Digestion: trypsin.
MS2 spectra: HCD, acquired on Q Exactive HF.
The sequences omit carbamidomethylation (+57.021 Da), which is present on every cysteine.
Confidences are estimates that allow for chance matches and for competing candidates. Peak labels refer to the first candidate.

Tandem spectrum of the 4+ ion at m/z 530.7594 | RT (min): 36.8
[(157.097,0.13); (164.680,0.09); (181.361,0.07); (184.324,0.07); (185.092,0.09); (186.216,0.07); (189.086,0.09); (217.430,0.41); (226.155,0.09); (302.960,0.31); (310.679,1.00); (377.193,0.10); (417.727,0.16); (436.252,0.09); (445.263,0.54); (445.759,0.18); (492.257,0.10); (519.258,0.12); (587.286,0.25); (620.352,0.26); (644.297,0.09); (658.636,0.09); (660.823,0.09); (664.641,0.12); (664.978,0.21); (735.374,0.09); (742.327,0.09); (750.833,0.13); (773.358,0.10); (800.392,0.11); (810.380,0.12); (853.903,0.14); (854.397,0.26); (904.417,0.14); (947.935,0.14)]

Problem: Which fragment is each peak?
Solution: 620.352 [y5]; 310.679 [y5^2]; 735.374 [y6]; 417.727 [y7^2]; 587.286 [y10^2]; 660.823 [y11^2]; 810.380 [y14^2]; 853.903 [y15^2]; 904.417 [y16^2]; 947.935 [y17^2]; 664.641 [y18^3]; 226.155 [b2]; 157.097 [b3^2]; 800.392 [b8]; 750.833 [b14^2]; 658.636 [b18^3]; 773.358 [y13-NH3^2]; 742.327 [b14-NH3^2]; 185.092 [int(PS)]; 189.086 [int(ST)]; 377.193 [int(YRG)]; 664.978 [y18^3+i]

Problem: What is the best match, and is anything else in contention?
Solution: KPSTSGQNFHSDVDYRGPK
Assignment confidence: 0.99
Other possibilities: none found

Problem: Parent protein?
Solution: OTU domain-containing protein 4 (OTUD4, Q01804), residues 347 to 365.

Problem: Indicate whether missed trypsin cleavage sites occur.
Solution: 1 (after R16).